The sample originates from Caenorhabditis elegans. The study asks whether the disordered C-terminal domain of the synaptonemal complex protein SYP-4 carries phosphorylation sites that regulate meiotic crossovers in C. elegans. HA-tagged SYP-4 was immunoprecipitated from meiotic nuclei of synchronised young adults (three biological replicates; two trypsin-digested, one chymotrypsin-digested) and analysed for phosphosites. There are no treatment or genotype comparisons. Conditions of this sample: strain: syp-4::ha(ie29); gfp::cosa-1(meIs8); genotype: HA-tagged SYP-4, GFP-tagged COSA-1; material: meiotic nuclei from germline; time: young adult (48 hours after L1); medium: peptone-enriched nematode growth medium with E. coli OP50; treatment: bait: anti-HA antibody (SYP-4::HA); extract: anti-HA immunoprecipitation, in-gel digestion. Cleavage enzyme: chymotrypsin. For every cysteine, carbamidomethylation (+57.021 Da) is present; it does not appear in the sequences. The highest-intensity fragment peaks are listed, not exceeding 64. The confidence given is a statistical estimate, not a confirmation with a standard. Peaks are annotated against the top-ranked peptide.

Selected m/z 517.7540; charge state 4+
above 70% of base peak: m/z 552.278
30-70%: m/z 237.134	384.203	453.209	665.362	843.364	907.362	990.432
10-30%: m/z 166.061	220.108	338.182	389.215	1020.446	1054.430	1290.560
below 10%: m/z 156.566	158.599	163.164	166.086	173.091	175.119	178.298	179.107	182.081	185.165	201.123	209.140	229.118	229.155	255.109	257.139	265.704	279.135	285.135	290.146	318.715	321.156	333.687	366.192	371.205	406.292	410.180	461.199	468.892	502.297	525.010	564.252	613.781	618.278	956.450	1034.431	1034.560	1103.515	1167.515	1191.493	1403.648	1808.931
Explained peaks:
182.081  y1 +Y
338.182  y2 +R
453.209  y3 +D
552.278  y4 +V
665.362  y5 +L
237.134  b2 +VH
384.203  b3 +F
1290.560  b10
1403.648  b11 +I
321.156  y2-NH3
366.192  b3-H2O
209.140  a2
201.123  DI-CO internal
229.118  DI internal
257.139  HF-CO internal
285.135  HF internal
371.205  VDR internal
ID: VHFPEFRM[Oxidation]DDILVDRY
Certainty: 99%
Alternatives: none in contention
Calculated mass: 2066.9884 Da
Mass error: -0.7 ppm
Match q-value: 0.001